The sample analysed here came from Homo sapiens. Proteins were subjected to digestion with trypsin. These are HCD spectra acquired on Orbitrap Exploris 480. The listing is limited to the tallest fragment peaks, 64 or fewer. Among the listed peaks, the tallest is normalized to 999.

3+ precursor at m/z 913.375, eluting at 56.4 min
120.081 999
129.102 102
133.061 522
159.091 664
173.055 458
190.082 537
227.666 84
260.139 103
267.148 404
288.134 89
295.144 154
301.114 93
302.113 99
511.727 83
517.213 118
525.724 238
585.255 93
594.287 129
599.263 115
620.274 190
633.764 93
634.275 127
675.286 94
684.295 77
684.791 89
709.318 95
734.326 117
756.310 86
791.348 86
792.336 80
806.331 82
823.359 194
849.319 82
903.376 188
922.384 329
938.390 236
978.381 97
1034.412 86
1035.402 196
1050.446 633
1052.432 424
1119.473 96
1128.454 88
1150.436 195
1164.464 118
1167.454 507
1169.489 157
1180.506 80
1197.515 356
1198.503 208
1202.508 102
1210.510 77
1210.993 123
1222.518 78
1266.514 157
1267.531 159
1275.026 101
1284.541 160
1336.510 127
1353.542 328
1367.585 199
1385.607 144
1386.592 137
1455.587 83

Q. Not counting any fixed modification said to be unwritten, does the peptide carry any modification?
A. No modification to report.

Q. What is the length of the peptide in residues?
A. A total of 23 residues.

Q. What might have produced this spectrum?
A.
1) FFTSHNGMQFSTWDNDNDKFEGN, 0.99

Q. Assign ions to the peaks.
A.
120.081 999 immonium F
129.102 102 unknown
133.061 522 y1
159.091 664 immonium W
173.055 458 y2-17
190.082 537 y2
227.666 84 unknown
260.139 103 int. TW-28
267.148 404 a2
288.134 89 int. TW
295.144 154 b2
301.114 93 y3-18
302.113 99 int. WD
511.727 83 unknown
517.213 118 b9-17(2+)
525.724 238 b9(2+)
585.255 93 unknown
594.287 129 y5
599.263 115 b10(2+)
620.274 190 b5
633.764 93 b11-18(2+)
634.275 127 b11-17(2+)
675.286 94 unknown
684.295 77 b12-18(2+)
684.791 89 b12-17(2+)
709.318 95 y6
734.326 117 b6
756.310 86 unknown
791.348 86 b7
792.336 80 unknown
806.331 82 y7-17
823.359 194 y7
849.319 82 unknown
903.376 188 unknown
922.384 329 b8
938.390 236 y8
978.381 97 unknown
1034.412 86 y9-18
1035.402 196 y9-17
1050.446 633 b9
1052.432 424 y9
1119.473 96 unknown
1128.454 88 y19(2+)
1150.436 195 y10-17
1164.464 118 unknown
1167.454 507 y10
1169.489 157 unknown
1180.506 80 b10-17
1197.515 356 b10
1198.503 208 unknown
1202.508 102 unknown
1210.510 77 b20(2+)
1210.993 123 unknown
1222.518 78 y21(2+)
1266.514 157 b11-18
1267.531 159 b11-17
1275.026 101 b21(2+)
1284.541 160 b11
1336.510 127 y11-17
1353.542 328 y11
1367.585 199 b12-18
1385.607 144 b12
1386.592 137 unknown
1455.587 83 unknown

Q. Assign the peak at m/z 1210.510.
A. Identity of m/z 1210.510: b20(2+) - the first 20 residues (FFTSHNGMQFSTWDNDNDKF), charge 2+.

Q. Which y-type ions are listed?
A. y1, y2, y5, y6, y7, y8, y9, y10, y11, y19 and y21.

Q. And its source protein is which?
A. Fibrinogen gamma chain (FGG, P02679), residues 329 to 351.